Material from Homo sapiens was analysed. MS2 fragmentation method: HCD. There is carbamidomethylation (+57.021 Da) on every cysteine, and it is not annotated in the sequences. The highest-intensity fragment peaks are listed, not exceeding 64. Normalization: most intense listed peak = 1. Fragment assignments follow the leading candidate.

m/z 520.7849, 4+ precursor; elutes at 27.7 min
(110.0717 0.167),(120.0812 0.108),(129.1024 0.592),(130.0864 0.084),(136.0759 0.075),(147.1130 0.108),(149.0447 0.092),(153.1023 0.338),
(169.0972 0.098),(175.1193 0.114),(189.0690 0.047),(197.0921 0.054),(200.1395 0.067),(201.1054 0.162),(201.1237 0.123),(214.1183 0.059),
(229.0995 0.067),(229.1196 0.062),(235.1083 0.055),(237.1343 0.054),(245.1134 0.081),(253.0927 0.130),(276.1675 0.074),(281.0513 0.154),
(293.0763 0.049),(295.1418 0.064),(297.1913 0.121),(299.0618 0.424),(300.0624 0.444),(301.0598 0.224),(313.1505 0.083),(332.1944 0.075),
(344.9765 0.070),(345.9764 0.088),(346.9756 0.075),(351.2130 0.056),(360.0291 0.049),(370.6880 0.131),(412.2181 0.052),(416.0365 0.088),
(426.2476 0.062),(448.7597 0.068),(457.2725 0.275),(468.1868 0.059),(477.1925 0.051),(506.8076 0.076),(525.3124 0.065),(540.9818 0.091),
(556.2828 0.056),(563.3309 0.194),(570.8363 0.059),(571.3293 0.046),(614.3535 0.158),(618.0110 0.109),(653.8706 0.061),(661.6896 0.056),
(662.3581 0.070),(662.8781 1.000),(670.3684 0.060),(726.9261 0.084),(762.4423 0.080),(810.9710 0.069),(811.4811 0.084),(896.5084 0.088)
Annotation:
175.1193 → y1
201.1054 → a2
229.0995 → b2
295.1418 → int PSQ-H2O
297.1913 → int PAK
313.1505 → int PSQ
351.2130 → y3-H2O
412.2181 → int PSQV
448.7597 → y8-NH3^2
457.2725 → y8^2
506.8076 → y9^2
540.9818 → y15^3
563.3309 → y5
570.8363 → y10^2
614.3535 → y11^2
618.0110 → y18^3
653.8706 → y12-H2O^2
661.6896 → y19^3
662.8781 → y12^2
726.9261 → y13^2
762.4423 → y14^2
810.9710 → y15^2
896.5084 → y8-NH3
Assignment: PMSGSPAKPSQVPPRPPPPR
Chance of being right: 0.99
Formula: C92H150N28O25S; Calculated monoisotopic mass: 2079.1048 Da; Precursor mass error: +2.8 ppm; Matched intensity: 39%; Backbone bonds with an ion: 12 of 19; From protein: Mitogen-activated protein kinase kinase kinase kinase 3 (MAP4K3, Q8IVH8); Protein positions: 463-482; Neutral mass: 2079.110 Da; Residues whose order the peaks leave open: S3-S5, P13-R15